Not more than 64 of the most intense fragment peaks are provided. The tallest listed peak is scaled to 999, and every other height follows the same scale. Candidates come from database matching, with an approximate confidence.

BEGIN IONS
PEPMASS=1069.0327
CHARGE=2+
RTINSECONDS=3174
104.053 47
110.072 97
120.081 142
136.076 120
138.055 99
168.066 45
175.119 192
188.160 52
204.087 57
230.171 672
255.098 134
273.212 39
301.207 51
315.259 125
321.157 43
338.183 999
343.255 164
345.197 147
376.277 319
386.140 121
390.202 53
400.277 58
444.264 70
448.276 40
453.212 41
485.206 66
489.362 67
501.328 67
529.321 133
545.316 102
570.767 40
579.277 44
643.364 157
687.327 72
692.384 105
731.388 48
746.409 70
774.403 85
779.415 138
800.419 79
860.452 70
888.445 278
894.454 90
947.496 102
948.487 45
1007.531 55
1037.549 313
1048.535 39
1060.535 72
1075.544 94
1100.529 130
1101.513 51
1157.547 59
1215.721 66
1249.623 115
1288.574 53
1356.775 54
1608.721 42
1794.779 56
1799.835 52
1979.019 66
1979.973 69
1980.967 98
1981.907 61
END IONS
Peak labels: 175.119 is y1 +R | 338.183 is y2 +Y | 453.212 is y3 +D | 1037.549 is y9 | 1249.623 is y11 +PD | 343.255 is b1 +[+229.1629]-I | 400.277 is b2 +G | 529.321 is b3 +E | 643.364 is b4 +N | 774.403 is b5 +M | 888.445 is b6 +N | 1100.529 is b8 +PD | 1157.547 is b9 +G | 321.157 is y2-NH3 | 315.259 is a1 | 501.328 is a3 | 746.409 is a5 | 860.452 is a6 | 1060.535 is p-NH3 2+ | 104.053 is immonium M | 136.076 is immonium Y | 230.171 is cleaved tag
Proposed peptide: [+229.1629]-IGENMNPDGMVALLDYR, probability 99%
Mods: a TMT 6/10/11-plex tag on the N-terminus; Elemental formula: C89[13C]4H150N23[15N]O29S2; Calculated monoisotopic mass: 2136.0547 Da; Share of listed intensity explained: 55%; From protein: Translationally-controlled tumor protein (TPT1, P13693); Position in protein: 136-152; Species: Homo sapiens; Observed mass: 2136.051 Da; Specificity: one end was not made by the enzyme; Order taken from the database: P7-D8, M10-L14

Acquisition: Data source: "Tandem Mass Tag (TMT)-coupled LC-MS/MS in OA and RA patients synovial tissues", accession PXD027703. The sample was obtained from Homo sapiens. Sample details: run type: fraction series; material: synovial tissue; mixed groups: rheumatoid arthritis pools and osteoarthritis pools; extract: high pH reversed-phase peptide fraction. Enzyme used for proteolysis: trypsin. Run on Q Exactive, fragmented with HCD.